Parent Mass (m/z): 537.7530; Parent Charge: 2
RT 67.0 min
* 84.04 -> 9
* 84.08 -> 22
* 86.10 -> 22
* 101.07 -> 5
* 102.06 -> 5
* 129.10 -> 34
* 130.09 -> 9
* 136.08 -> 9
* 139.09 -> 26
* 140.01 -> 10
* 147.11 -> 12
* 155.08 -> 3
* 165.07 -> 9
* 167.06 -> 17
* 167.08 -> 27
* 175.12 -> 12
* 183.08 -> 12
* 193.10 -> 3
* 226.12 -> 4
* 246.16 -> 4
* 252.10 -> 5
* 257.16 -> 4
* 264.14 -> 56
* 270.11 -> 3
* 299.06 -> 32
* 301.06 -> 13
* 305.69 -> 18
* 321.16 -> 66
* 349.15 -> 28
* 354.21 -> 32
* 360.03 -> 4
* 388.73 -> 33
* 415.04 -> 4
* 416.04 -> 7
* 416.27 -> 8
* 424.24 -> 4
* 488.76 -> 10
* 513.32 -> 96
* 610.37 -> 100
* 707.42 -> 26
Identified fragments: 175.12 y1 +R | 246.16 y2 +A | 416.27 y4 +GL | 513.32 y5 +P | 257.16 y5^2+ | 610.37 y6 +P | 305.69 y6^2+ | 707.42 y7 +P | 354.21 y7^2+ | 388.73 y8-H3PO4^2+ | 424.24 y9-H3PO4^2+ | 183.08 b2-H2O | 270.11 b3-H3PO4 | 102.06 a1 | 488.76 precursor-H3PO4^2+ | 155.08 internal-PG | 84.04 imm. E-H2O | 86.10 imm. L/I
Best match: EAS[+79.9663]PPPGLAR
Est. probability: 0.99
Modifications: phosphorylation on S3
Precursor error: +0.7 ppm
Cleavages seen: 6 of 9
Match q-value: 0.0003
From protein: CCR4-NOT transcription complex subunit 4 (ntl-4, W6RTE4)
Residues: 468-477
Precursor neutral mass: 1073.491 Da
Stretches of unproven order: E1-S3, G7-L8

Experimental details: Sample organism: Caenorhabditis elegans. The sample: material: whole animals, neuronal proteins labelled by TurboID; genotype: pan-neuronal pkc-1(A160E) gain of function; pan-neuronal TurboID; time: young adult; extract: streptavidin-enriched proteins, phosphopeptides. Protease: trypsin. Acquired on Q Exactive HF with HCD.